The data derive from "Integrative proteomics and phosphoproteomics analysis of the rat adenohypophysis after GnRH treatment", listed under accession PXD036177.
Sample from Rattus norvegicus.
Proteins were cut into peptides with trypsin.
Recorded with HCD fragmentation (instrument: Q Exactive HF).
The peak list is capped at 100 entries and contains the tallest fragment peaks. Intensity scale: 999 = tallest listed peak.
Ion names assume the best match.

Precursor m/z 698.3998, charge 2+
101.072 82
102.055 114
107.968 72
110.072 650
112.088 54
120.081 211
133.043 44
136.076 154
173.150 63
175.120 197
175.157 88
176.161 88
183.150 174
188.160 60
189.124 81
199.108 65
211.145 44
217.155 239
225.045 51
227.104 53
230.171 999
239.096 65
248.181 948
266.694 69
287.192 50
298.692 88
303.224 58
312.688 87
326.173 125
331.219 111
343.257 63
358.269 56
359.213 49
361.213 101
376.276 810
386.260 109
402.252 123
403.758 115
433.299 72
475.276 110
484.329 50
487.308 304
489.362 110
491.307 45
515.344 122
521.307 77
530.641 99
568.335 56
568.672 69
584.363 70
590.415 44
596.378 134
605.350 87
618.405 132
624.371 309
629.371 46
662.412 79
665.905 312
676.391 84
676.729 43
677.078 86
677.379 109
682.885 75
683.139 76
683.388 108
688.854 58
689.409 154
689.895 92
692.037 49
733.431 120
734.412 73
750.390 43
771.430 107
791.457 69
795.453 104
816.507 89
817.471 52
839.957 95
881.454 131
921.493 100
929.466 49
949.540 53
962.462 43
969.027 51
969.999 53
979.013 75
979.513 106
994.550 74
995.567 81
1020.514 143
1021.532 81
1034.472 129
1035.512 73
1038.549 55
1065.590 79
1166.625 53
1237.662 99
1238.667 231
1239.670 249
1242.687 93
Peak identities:
whole tag	230.171
y1	376.276
immonium F	120.081
precursor-H2O++	689.409
b7	1020.514
y5	881.454
b2	402.252
b3	515.344
immonium E	102.055
b1	331.219
precursor-NH3++	689.895
y3	605.350
b4	662.412
y7	1065.590
y6	994.550
b5	791.457
a1	303.224
y1-H2O	358.269
y2	491.307
Best candidate: (+229.16)-TALFENDK(+229.16)
Confidence in the match: near certain
Modified residues: a TMT 6/10/11-plex tag on the N-terminus and a TMT 6/10/11-plex tag on K8 | Calculated monoisotopic mass: 1394.7811 Da | Precursor mass error: +2.8 ppm | Backbone bonds with an ion: 7 of 7 | Source protein: Leucine zipper protein 1 (Luzp1, G3V7L9) | Residues: 703-710 | Observed mass: 1394.785 Da | Order not fixed by the main ion series: none